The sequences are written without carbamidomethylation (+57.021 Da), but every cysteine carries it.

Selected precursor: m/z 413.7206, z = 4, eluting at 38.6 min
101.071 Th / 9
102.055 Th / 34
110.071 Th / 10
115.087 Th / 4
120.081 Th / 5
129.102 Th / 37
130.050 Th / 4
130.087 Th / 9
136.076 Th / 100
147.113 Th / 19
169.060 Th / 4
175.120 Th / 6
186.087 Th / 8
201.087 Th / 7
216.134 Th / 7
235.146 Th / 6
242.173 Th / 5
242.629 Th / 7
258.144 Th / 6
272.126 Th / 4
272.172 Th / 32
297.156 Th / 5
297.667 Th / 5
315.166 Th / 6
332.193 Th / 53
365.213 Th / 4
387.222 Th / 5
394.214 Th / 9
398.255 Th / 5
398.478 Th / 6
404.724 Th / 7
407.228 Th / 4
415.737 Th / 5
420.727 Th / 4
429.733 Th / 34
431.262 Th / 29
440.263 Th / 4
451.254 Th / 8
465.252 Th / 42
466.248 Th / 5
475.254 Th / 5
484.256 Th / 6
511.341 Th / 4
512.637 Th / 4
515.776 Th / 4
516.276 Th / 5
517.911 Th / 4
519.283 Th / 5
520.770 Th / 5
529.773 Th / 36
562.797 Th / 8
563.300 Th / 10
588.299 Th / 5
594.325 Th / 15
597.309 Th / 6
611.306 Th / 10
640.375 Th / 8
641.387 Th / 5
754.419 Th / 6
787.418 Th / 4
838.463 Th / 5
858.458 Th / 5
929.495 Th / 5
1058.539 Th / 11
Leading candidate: AKHHLAEAAEYVGQK
Match confidence: 99%
Modified residues: none
Molecular formula: C73H114N22O22
Monoisotopic mass: 1650.8478 Da
Error: +3.3 ppm
Explained intensity: 71%
Backbone bonds with an ion: 7 of 14
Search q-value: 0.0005
Observed mass: 1650.853 Da
Specificity: one end was not made by the enzyme
Identified fragments: y1+ 147.113; y3+ 332.193; y4+ 431.262; y4++ 216.134; y5+ 594.325; y5++ 297.667; b7+ 787.418; b7++ 394.214; b8+ 858.458; b8++ 429.733; b9+ 929.495; b9++ 465.252; b10+ 1058.539; b10++ 529.773; b11++ 611.306; y1-H2O+ 129.102; y1-NH3+ 130.087; y2-NH3+ 258.144; y3-NH3+ 315.166; b6-H2O+ 640.375; b8-H2O++ 420.727; b10-H2O++ 520.770; GQ internal 186.087; AE internal 201.087; AEA internal 272.126; immonium Q 101.071; immonium E 102.055; immonium H 110.071; immonium Y 136.076

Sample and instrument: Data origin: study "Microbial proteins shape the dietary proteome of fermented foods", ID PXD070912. Recorded for this sample: material: tempeh; extract: SDS lysate, S-Trap tryptic peptides. The peptides result from digestion with trypsin. Instrument and fragmentation method: Orbitrap Exploris 480, HCD.